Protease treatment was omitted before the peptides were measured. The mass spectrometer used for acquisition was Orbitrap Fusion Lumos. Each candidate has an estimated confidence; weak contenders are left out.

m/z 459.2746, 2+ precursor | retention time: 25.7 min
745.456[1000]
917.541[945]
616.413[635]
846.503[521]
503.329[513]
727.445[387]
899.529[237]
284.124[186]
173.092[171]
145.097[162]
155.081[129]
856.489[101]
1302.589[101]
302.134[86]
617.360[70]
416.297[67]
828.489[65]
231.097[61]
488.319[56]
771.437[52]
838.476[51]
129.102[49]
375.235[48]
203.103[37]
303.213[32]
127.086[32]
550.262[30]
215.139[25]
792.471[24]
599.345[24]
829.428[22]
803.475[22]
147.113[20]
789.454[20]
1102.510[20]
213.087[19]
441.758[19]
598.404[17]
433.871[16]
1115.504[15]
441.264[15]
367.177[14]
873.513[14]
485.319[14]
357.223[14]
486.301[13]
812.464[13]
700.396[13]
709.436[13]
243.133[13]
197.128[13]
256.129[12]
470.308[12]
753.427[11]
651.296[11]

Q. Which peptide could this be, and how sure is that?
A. ATELSIRK
P(correct): 0.99

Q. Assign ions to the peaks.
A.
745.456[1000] y6
917.541[945] p
616.413[635] y5
846.503[521] y7
503.329[513] y4
727.445[387] y6-H2O
899.529[237] none
284.124[186] b3-H2O
173.092[171] b2
145.097[162] a2
155.081[129] b2-H2O
856.489[101] none
1302.589[101] none
302.134[86] b3
617.360[70] none
416.297[67] y3
828.489[65] y7-H2O
231.097[61] int(TE)
488.319[56] none
771.437[52] b7
838.476[51] none
129.102[49] y1-H2O
375.235[48] none
203.103[37] int(TE-CO)
303.213[32] y2
127.086[32] none
550.262[30] none
215.139[25] int(EL-CO)
792.471[24] none
599.345[24] none
829.428[22] none
803.475[22] none
147.113[20] y1
789.454[20] none
1102.510[20] none
213.087[19] int(TE-H2O)
441.758[19] none
598.404[17] y5-H2O
433.871[16] none
1115.504[15] none
441.264[15] none
367.177[14] none
873.513[14] none
485.319[14] y4-H2O
357.223[14] int(SIR)
486.301[13] y4-NH3
812.464[13] none
700.396[13] none
709.436[13] none
243.133[13] int(EL)
197.128[13] none
256.129[12] none
470.308[12] int(LSIR)
753.427[11] b7-H2O
651.296[11] none